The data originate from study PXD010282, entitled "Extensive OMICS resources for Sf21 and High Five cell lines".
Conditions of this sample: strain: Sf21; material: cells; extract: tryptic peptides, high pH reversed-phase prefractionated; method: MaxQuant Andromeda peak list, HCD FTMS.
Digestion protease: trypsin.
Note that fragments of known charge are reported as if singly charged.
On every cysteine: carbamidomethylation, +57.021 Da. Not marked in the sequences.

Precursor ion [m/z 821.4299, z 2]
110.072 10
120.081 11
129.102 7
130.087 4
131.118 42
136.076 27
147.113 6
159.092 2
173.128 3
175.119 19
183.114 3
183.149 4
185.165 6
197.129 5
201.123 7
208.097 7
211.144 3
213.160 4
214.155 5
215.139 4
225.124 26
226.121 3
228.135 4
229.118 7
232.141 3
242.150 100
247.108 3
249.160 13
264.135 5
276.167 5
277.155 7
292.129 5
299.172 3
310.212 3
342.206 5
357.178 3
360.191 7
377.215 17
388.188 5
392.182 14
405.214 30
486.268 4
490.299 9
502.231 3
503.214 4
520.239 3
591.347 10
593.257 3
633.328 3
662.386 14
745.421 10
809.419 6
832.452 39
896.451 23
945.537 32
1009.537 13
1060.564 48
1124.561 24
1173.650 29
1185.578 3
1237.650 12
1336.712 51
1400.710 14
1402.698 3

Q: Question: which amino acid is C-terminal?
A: R = arginine.

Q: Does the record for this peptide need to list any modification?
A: Yep: oxidation on M8.

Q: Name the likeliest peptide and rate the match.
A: LQYLDLSM(ox)ATITTR
Probability correct: 99%
Close rivals: none

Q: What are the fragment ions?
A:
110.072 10 ?
120.081 11 ?
129.102 7 ?
130.087 4 ?
131.118 42 ?
136.076 27 immonium Y
147.113 6 ?
159.092 2 ?
173.128 3 internal LS-CO
175.119 19 y1
183.114 3 internal LS-H2O
183.149 4 ?
185.165 6 ?
197.129 5 internal TI-H2O
201.123 7 internal LS
208.097 7 ?
211.144 3 ?
213.160 4 ?
214.155 5 a2
215.139 4 internal TI
225.124 26 b2-NH3
226.121 3 ?
228.135 4 ?
229.118 7 internal LD
232.141 3 ?
242.150 100 b2
247.108 3 ?
249.160 13 internal YL-CO
264.135 5 internal QY-CO
276.167 5 y2
277.155 7 internal YL
292.129 5 internal QY
299.172 3 ?
310.212 3 ?
342.206 5 ?
357.178 3 ?
360.191 7 y3-NH3
377.215 17 y3
388.188 5 b3-NH3
392.182 14 internal YLD
405.214 30 b3
486.268 4 ?
490.299 9 y4
502.231 3 ?
503.214 4 ?
520.239 3 internal QYLD
591.347 10 y5
593.257 3 ?
633.328 3 b5
662.386 14 y6
745.421 10 y7-CH4SO
809.419 6 y7
832.452 39 y8-CH4SO
896.451 23 y8
945.537 32 y9-CH4SO
1009.537 13 y9
1060.564 48 y10-CH4SO
1124.561 24 y10
1173.650 29 y11-CH4SO
1185.578 3 ?
1237.650 12 y11
1336.712 51 y12-CH4SO
1400.710 14 y12
1402.698 3 ?